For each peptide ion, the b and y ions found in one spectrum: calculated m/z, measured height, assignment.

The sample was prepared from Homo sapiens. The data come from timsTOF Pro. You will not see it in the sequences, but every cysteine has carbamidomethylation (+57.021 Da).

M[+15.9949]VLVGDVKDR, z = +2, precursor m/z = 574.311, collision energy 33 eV
247.1111 : 23 b2
290.1459 : 16 y2
360.1952 : 31 b3
418.2408 : 22 y3
459.2636 : 10 b4
517.3093 : 29 y4
632.3362 : 13 y5
689.3577 : 100 y6
788.4261 : 56 y7
901.5101 : 28 y8
1000.5786 : 20 y9

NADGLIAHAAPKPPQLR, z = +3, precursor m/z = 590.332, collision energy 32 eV
301.1143 : 23 b3
305.6872 : 47 y5 2+
358.1357 : 38 b4
416.2616 : 25 y3
418.2611 : 19 y7 2+
453.7796 : 31 y8 2+
471.2198 : 36 b5
489.2982 : 48 y9 2+
513.3143 : 17 y4
557.8276 : 40 y10 2+
584.3038 : 44 b6
593.3462 : 44 y11 2+
610.3671 : 100 y5
649.8882 : 40 y12 2+
706.4302 : 12 y13 2+
734.9410 : 19 y14 2+
738.4621 : 38 y6
741.3966 : 5 b15 2+
792.3999 : 18 b8
792.4545 : 41 y15 2+
797.9387 : 24 b16 2+
827.9730 : 27 y16 2+
835.5148 : 52 y7
863.4370 : 10 b9
906.5519 : 25 y8
934.4741 : 19 b10
977.5891 : 20 y9
1114.6479 : 9 y10
1185.6851 : 16 y11
1298.7692 : 38 y12

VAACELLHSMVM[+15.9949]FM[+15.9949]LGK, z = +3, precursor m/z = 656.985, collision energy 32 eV
242.1499 : 18 b3
317.2183 : 45 y3
464.2537 : 20 y4
491.2448 : 22 b9 2+
531.2231 : 37 b5
606.7823 : 29 y10 2+
611.3221 : 21 y5
644.3073 : 36 b6
719.8664 : 34 y12 2+
758.3575 : 31 y6
784.3877 : 44 y13 2+
857.4260 : 59 y7
864.4030 : 69 y14 2+
883.4108 : 44 b15 2+
899.9216 : 86 y15 2+
935.4401 : 100 y16 2+
981.4822 : 33 b9
988.4664 : 20 y8
1075.4984 : 24 y9
1112.5227 : 6 b10
1211.5912 : 28 b11
1212.5574 : 36 y10

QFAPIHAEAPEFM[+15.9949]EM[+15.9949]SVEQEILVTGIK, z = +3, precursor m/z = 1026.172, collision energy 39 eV
260.1969 : 41 y2
276.1343 : 67 b2
317.2183 : 43 y3
347.1714 : 24 b3
418.2660 : 100 y4
500.8055 : 49 y9 2+
517.3344 : 71 y5
557.3082 : 5 b5
565.3268 : 30 y10 2+
596.2933 : 24 b11 2+
630.4185 : 42 y6
669.8275 : 29 b12 2+
694.3671 : 54 b6
731.8947 : 32 y13 2+
743.3452 : 50 b13 2+
743.5026 : 18 y7
765.4042 : 24 b7
796.4160 : 20 y14 2+
807.8665 : 41 b14 2+
869.9337 : 37 y15 2+
872.5452 : 11 y8
881.3842 : 41 b15 2+
894.4468 : 18 b8
924.9002 : 41 b16 2+
943.4679 : 21 y16 2+
965.4839 : 39 b9
974.4344 : 54 b17 2+
1000.6037 : 26 y9
1038.9557 : 7 b18 2+
1056.5156 : 6 y18 2+
1092.0342 : 29 y19 2+
1102.9850 : 20 b19 2+
1129.6464 : 57 y10
1167.5063 : 35 b20 2+
1191.5793 : 27 b11
1192.0740 : 28 y21 2+
1224.0483 : 38 b21 2+
1228.7147 : 23 y11
1260.6035 : 21 y22 2+
1280.5903 : 42 b22 2+
1317.1455 : 18 y23 2+
1330.1245 : 23 b23 2+
1365.6719 : 7 y24 2+
1380.6484 : 23 b24 2+

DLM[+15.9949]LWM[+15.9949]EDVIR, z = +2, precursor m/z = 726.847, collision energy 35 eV
229.1183 : 79 b2
288.2030 : 30 y2
376.1537 : 100 b3
387.2714 : 95 y3
489.2378 : 83 b4
502.2984 : 93 y4
631.3409 : 79 y5
675.3171 : 31 b5
778.3763 : 98 y6
822.3525 : 32 b6
964.4557 : 90 y7
1066.4220 : 29 b8
1077.5398 : 65 y8
1165.4904 : 36 b9
1224.5752 : 52 y9